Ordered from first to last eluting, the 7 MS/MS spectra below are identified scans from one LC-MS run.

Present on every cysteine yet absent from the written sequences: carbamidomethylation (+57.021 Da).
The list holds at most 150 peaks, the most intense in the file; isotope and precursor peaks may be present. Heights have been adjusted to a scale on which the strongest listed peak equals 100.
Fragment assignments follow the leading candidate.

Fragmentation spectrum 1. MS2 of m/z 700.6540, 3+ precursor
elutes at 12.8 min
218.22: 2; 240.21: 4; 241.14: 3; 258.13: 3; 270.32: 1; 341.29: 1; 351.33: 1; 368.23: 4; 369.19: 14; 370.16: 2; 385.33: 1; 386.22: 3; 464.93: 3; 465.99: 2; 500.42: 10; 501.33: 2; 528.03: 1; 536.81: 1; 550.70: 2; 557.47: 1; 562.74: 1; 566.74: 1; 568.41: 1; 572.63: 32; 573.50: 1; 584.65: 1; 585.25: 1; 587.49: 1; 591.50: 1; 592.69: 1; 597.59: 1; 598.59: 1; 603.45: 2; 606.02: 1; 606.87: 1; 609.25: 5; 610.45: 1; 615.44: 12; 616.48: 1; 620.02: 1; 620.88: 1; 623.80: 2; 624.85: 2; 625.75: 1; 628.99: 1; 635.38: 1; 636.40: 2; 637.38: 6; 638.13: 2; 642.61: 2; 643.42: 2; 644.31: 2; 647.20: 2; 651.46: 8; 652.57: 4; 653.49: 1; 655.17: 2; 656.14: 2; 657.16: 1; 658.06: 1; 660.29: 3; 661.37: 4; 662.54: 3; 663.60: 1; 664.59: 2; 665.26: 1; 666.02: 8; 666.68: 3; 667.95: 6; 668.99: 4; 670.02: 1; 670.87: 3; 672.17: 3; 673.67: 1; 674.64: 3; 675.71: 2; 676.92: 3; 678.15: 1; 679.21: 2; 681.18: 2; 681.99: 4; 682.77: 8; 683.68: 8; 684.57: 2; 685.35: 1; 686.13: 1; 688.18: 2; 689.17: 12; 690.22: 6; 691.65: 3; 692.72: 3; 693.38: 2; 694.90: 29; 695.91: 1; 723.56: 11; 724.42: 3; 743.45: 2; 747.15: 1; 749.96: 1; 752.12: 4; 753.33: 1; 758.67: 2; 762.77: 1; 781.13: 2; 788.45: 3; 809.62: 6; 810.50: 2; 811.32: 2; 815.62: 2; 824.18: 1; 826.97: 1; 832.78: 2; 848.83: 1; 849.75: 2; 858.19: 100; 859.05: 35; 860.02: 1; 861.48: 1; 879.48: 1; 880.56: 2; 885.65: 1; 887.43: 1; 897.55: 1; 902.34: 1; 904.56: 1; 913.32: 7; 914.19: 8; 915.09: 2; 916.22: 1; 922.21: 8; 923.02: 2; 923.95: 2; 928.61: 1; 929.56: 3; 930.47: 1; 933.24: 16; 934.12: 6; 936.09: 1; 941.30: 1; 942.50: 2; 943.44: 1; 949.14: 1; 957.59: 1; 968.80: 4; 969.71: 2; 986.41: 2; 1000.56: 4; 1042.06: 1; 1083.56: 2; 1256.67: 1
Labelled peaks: {"500.42": "y9^2+", "615.44": "y11^2+", "666.02": "y12^2+", "723.56": "y13^2+", "858.19": "y16^2+", "572.63": "y16^3+", "258.13": "b2", "386.22": "b3", "655.17": "b6", "368.23": "b3-18", "369.19": "b3-17", "933.24": "b17-18^2+", "694.90": "parent-18^3+", "370.16": "b3-17 isotope"}
Assignment: QEQPGDDTTEAPQREAEAK
Confidence: 99%
Calculated mass: 2098.9403 Da | Share of listed intensity explained: 41% | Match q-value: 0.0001 | Observed mass: 2098.940 Da

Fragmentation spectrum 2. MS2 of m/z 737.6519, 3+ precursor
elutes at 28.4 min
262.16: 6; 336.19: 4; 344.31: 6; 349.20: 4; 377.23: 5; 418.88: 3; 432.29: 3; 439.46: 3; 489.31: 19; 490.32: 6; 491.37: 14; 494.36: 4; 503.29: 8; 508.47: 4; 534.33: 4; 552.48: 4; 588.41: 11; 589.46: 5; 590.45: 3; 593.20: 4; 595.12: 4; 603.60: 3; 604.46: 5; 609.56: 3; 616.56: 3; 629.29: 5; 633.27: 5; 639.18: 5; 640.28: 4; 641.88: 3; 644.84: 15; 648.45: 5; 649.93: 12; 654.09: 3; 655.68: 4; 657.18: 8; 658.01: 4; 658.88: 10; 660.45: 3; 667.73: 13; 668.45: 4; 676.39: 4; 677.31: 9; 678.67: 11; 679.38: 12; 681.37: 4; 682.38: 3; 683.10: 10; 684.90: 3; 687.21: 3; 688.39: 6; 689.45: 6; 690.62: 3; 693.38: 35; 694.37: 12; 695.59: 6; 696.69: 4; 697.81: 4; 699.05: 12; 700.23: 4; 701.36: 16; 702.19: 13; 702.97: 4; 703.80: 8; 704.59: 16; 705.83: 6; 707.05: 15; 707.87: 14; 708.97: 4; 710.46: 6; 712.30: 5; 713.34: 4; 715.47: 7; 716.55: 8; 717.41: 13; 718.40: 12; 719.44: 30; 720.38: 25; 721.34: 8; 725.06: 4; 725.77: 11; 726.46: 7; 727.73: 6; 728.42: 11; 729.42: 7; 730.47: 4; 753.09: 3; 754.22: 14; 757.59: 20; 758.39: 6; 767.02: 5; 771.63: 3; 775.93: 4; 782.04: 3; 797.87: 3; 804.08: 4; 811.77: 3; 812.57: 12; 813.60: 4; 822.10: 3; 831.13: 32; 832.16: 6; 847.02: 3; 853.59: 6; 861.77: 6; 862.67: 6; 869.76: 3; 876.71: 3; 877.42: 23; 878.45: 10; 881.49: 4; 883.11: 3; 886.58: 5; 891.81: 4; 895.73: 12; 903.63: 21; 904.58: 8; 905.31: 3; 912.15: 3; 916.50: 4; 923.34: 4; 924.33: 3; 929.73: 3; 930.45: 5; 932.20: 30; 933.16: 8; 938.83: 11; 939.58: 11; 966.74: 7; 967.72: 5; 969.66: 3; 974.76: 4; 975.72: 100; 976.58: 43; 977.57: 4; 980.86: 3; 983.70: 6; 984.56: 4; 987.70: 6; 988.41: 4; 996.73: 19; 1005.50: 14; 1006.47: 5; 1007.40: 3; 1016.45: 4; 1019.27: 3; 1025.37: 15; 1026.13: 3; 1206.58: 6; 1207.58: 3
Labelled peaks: {"432.29": "y3", "489.31": "y4", "588.41": "y5", "717.41": "y6", "877.42": "y7", "1005.50": "y8", "903.63": "y15^2+", "932.20": "y16^2+", "975.72": "y17^2+", "262.16": "b2", "349.20": "b3", "1206.58": "b11", "667.73": "b12^2+", "812.57": "b14^2+", "658.88": "b12-18^2+", "490.32": "y4 isotope", "589.46": "y5 isotope", "878.45": "y7 isotope", "1006.47": "y8 isotope", "1207.58": "b11 isotope"}
Assignment: TCSGPSNKDCVQCEVGWAR
Confidence: 99%
Calculated mass: 2209.9303 Da | Share of listed intensity explained: 25% | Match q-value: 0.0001 | Species: Rattus norvegicus | Observed mass: 2209.934 Da

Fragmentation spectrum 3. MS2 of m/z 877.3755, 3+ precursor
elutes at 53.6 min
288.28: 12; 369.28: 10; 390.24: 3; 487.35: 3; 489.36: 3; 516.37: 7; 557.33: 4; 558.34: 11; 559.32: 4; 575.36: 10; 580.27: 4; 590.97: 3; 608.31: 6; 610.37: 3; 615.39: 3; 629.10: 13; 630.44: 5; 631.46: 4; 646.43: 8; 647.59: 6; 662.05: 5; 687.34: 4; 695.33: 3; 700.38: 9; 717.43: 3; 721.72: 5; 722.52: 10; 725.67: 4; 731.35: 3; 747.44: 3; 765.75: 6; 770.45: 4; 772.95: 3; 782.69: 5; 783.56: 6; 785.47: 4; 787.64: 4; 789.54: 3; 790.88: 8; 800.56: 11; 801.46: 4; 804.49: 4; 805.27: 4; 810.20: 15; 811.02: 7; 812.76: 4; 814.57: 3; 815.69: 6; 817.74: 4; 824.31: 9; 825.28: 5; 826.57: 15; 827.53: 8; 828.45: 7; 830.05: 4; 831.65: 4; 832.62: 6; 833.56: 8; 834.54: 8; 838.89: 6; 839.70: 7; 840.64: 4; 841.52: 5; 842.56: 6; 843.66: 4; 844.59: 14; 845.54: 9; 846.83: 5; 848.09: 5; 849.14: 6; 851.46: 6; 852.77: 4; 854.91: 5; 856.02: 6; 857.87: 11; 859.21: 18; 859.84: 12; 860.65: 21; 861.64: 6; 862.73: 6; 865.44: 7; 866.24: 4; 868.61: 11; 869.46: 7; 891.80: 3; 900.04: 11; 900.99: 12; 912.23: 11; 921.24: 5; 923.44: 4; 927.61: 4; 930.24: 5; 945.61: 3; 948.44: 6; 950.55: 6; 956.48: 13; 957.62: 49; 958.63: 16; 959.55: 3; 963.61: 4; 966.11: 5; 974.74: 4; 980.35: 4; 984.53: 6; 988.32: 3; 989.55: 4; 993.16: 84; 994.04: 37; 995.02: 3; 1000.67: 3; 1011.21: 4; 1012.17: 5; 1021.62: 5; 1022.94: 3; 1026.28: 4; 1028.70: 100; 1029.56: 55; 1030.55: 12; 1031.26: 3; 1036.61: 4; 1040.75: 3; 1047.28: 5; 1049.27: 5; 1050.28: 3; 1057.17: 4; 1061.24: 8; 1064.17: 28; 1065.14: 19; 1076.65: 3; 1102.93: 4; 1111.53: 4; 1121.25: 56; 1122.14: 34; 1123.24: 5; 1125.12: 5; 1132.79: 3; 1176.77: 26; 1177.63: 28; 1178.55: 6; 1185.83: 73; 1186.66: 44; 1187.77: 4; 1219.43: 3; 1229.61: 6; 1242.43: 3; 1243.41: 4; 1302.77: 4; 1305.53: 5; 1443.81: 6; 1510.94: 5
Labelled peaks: {"489.36": "y4", "993.16": "y17^2+", "1028.70": "y18^2+", "1064.17": "y19^2+", "1121.25": "y20^2+", "1185.83": "y21^2+", "390.24": "b3", "575.36": "b5", "288.28": "b5^2+", "646.43": "b6", "558.34": "b5-17", "700.38": "y6-17 or b7-17", "826.57": "y14^2+ or b15-18^2+", "900.04": "y15^2+ or b16^2+", "957.62": "y16^2+ or b17^2+", "559.32": "b5-17 isotope"}
Assignment: FLENAAADFSDEDEDEDIDGREK
Confidence: 90%
Calculated mass: 2629.0940 Da | Share of listed intensity explained: 33% | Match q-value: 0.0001 | Observed mass: 2629.105 Da

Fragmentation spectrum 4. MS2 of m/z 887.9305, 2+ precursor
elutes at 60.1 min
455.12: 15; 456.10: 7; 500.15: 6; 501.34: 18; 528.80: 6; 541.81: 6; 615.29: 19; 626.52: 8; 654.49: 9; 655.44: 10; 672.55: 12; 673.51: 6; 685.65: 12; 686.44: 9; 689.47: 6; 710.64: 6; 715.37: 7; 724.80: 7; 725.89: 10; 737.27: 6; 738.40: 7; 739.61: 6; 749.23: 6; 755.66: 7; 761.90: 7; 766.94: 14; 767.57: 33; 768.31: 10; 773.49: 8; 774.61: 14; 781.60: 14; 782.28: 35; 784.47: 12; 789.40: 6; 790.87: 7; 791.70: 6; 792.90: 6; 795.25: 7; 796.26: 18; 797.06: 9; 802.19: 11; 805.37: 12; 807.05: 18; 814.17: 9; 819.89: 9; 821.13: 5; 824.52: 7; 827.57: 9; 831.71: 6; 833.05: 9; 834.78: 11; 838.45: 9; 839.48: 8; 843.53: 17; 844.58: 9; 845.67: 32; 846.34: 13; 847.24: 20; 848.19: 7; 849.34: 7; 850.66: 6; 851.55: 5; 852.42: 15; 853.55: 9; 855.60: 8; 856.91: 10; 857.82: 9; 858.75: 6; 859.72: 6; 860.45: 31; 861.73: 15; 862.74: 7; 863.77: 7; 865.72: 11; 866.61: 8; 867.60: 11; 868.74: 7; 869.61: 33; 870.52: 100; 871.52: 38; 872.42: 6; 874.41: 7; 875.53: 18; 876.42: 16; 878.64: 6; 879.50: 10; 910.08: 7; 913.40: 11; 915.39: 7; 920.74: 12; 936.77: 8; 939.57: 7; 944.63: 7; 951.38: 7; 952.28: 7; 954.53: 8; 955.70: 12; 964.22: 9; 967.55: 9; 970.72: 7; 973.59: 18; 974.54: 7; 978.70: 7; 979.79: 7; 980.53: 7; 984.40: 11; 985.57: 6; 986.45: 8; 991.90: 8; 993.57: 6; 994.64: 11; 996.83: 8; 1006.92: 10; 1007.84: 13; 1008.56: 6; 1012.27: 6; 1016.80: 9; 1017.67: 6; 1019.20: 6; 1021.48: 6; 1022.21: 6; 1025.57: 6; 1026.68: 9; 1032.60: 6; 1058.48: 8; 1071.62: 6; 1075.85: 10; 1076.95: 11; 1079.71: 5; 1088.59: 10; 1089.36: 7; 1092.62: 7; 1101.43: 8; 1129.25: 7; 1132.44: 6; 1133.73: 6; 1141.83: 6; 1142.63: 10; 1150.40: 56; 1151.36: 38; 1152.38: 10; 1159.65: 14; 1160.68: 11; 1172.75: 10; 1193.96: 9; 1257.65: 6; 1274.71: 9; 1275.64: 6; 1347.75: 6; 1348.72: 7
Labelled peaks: {"501.34": "y4", "615.29": "y5", "686.44": "y6", "773.49": "y7", "860.45": "y8", "973.59": "y9", "1159.65": "y10", "1347.75": "y12", "1274.71": "b11", "784.47": "b6-18", "1071.62": "b9-18", "1257.65": "b11-17", "1142.63": "b10-18 or y10-17", "1275.64": "b11 isotope"}
Assignment: WLQSTWISSANPNDR
Confidence: 90%
Calculated mass: 1773.8434 Da | Share of listed intensity explained: 10% | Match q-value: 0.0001 | Species: Rattus norvegicus | Observed mass: 1773.846 Da

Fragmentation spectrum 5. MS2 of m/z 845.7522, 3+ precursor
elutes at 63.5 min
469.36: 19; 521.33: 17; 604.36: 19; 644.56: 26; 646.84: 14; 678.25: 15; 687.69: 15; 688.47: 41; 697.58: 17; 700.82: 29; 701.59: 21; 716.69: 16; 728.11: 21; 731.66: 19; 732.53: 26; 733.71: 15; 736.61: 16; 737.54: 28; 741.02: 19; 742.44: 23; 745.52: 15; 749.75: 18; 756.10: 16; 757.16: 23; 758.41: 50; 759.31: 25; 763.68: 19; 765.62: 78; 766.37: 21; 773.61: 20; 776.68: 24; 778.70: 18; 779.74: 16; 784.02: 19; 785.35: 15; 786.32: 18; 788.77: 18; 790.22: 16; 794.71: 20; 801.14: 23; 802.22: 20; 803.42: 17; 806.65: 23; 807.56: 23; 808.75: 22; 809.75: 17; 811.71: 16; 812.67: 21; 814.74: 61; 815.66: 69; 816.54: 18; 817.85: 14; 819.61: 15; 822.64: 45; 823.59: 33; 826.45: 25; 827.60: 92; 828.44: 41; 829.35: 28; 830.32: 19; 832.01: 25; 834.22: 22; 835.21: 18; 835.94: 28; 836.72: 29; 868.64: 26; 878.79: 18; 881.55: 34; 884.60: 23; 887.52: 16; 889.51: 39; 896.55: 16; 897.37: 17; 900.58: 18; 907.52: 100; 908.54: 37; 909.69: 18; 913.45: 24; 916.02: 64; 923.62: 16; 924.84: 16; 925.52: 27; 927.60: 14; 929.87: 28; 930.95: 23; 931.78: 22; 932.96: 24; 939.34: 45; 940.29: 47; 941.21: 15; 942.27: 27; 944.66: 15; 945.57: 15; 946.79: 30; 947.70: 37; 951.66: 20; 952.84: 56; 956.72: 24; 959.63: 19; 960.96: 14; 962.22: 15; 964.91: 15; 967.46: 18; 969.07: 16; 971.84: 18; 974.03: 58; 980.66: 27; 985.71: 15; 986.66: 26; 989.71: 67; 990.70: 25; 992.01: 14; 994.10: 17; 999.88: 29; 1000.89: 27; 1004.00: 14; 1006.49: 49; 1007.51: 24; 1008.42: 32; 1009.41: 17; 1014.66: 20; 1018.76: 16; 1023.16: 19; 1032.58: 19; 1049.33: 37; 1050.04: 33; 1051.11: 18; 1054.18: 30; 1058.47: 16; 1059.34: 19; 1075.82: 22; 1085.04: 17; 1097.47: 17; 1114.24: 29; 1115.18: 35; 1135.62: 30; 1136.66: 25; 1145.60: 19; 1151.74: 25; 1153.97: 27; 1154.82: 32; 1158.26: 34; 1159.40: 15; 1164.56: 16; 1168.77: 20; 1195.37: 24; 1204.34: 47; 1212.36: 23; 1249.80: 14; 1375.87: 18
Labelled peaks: {"521.33": "y4", "907.52": "y8", "1006.49": "y9", "1135.62": "y10", "994.10": "y17^2+", "1168.77": "y19^2+", "1204.34": "y20^2+", "913.45": "b7", "644.56": "b10^2+", "765.62": "b12^2+", "814.74": "b13^2+", "951.66": "b16^2+", "1008.42": "b17^2+", "1058.47": "b18^2+", "1115.18": "b19^2+", "758.41": "b6-18", "759.31": "b6-18 isotope", "908.54": "y8 isotope", "1007.51": "y9 isotope", "1136.66": "y10 isotope"}
Assignment: KAYWQVHMDQLEVGSELTLCK
Confidence: 99%
Calculated mass: 2534.2298 Da | Share of listed intensity explained: 19% | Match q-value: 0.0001 | Species: Rattus norvegicus | Observed mass: 2534.235 Da

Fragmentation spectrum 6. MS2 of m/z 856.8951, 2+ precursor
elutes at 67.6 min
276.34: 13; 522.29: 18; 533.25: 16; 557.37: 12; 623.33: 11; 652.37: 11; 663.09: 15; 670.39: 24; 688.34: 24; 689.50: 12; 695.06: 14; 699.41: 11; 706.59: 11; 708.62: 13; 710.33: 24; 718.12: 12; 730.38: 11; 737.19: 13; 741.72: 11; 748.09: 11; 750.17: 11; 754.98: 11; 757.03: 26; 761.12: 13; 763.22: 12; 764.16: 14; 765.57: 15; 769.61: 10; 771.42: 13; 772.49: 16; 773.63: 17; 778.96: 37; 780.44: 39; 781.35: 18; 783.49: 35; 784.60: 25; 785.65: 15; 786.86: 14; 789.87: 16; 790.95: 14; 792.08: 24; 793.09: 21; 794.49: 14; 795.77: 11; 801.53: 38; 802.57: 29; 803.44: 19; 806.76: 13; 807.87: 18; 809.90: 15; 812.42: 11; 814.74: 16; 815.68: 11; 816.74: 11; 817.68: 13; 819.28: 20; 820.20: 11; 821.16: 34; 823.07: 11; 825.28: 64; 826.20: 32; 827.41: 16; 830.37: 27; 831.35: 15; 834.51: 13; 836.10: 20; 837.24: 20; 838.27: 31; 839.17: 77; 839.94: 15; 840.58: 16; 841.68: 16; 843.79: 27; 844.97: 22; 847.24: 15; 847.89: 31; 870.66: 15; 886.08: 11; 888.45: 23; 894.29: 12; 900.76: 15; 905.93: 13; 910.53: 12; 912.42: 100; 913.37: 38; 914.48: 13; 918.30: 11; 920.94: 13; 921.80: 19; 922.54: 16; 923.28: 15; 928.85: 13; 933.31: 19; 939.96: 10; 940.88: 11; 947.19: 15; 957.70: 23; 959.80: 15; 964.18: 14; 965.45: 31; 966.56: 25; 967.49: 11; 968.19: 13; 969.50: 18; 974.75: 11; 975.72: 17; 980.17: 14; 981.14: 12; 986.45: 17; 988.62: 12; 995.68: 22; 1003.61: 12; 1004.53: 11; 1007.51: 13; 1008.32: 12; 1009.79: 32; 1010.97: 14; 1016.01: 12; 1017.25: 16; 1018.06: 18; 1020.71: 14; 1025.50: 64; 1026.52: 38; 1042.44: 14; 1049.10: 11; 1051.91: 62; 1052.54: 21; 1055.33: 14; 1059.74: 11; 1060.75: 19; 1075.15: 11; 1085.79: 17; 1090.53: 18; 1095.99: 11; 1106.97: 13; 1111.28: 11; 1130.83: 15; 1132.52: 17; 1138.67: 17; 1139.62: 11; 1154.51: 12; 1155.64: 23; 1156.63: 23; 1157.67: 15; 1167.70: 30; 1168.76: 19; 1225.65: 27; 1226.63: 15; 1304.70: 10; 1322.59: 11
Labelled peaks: {"522.29": "y4", "623.33": "y5", "710.33": "y6", "825.28": "y7", "912.42": "y8", "1025.50": "y9", "1138.67": "y10", "1225.65": "y11", "688.34": "b6", "801.53": "b7", "888.45": "b8", "1090.53": "b10", "1322.59": "b12", "557.37": "b5-18", "670.39": "b6-18", "783.49": "b7-18", "847.89": "parent-18^2+", "689.50": "b6 isotope", "826.20": "y7 isotope", "913.37": "y8 isotope", "1026.52": "y9 isotope", "1139.62": "y10 isotope", "1226.63": "y11 isotope"}
Assignment: AETWSLLSDSTMDTR
Confidence: 99%
Calculated mass: 1711.7723 Da | Share of listed intensity explained: 24% | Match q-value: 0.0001 | Species: Rattus norvegicus | Observed mass: 1711.776 Da

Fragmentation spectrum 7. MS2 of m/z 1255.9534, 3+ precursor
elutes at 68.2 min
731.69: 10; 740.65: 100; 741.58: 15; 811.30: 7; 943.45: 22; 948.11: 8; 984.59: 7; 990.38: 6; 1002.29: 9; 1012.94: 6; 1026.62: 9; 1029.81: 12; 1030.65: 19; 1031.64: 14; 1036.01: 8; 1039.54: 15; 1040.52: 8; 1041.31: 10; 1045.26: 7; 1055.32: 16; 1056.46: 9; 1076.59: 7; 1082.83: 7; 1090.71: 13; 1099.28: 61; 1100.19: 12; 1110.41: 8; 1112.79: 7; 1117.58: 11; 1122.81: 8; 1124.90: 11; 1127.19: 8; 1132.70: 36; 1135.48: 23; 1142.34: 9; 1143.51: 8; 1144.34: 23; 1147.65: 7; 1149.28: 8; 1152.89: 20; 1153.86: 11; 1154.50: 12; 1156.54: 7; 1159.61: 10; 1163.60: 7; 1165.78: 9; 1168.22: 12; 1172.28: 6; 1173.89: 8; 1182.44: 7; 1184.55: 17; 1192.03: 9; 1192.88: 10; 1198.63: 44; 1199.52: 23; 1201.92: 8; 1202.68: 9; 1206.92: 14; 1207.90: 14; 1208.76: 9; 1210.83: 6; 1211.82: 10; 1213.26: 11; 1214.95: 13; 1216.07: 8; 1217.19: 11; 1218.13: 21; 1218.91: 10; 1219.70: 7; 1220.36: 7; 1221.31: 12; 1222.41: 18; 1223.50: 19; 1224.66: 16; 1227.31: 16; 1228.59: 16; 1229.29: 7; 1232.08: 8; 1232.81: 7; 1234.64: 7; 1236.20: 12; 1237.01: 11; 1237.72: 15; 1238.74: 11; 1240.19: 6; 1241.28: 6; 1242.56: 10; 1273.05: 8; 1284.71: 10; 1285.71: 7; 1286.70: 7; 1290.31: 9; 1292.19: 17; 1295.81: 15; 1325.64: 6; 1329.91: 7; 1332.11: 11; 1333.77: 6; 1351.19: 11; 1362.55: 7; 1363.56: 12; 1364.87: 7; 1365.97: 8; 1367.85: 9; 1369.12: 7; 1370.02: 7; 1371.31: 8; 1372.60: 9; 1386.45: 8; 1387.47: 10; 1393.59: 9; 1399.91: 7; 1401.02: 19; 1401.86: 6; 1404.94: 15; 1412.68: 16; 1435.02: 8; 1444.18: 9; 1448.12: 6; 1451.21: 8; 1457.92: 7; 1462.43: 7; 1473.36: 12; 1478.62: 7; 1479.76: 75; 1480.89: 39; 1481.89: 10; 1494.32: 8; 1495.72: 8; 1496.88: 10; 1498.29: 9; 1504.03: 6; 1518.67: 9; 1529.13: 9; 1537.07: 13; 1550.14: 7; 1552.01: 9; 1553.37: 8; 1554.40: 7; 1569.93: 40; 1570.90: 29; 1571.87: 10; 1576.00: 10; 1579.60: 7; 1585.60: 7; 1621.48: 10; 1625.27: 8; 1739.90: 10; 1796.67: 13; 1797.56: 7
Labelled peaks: {"943.45": "y8", "1030.65": "y9", "1198.63": "y11", "1479.76": "y14", "740.65": "y14^2+", "1099.28": "y21^2+", "1292.19": "y25^2+", "1399.91": "b13", "1569.93": "b15", "1036.01": "b20^2+", "1144.34": "b22^2+", "1192.88": "b23^2+", "1739.90": "b34^2+", "1796.67": "b35^2+", "1284.71": "b25^2+ or a12", "1031.64": "y9 isotope", "1199.52": "y11 isotope", "1480.89": "y14 isotope", "1570.90": "b15 isotope"}
Assignment: AKQVVSVVQDEESGLPFEAGSEPPSPASPDNVTELR
Confidence: 90%
Calculated mass: 3764.8381 Da | Share of listed intensity explained: 30% | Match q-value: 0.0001 | Observed mass: 3764.838 Da

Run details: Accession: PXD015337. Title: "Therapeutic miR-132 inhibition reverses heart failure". Organism: Rattus norvegicus. Recorded for this sample: material: neonatal rat cardiomyocytes, membrane protein fraction. Digestion enzyme: trypsin. Spectra were acquired on Orbitrap Fusion Lumos. Fragment m/z values are accurate only to about 0.5.